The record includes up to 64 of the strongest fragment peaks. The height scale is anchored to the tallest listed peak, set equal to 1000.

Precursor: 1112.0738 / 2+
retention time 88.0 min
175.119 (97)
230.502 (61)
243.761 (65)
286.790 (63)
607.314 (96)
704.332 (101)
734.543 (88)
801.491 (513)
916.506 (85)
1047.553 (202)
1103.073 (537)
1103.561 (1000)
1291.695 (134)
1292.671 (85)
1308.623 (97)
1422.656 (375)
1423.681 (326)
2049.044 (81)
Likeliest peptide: EGFVRDVEFVEDSKQGIIR, fairly confident
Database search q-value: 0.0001 | Source protein: Small ribosomal subunit protein uS8 (rpsH, A0ABM5M3R0) | Protein positions: 43-61 | Protein's organism: Bacillus atrophaeus
Assigned peaks: y1 at 175.119, b6 at 704.332, y7 at 801.491, y8 at 916.506, y18^2+ at 1047.553, parent-H2O^2+ at 1103.073, parent-NH3^2+ at 1103.561, y11 at 1291.695, b12 at 1422.656, b18 at 2049.044

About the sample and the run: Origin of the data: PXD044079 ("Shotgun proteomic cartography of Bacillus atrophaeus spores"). Sample origin: Bacillus atrophaeus ATCC 9372. Experimental condition: strain: ATCC 9372; material: spores; extract: SDS-PAGE single band, trypsin digest. The protease here was trypsin. For these measurements the instrument was Q Exactive HF.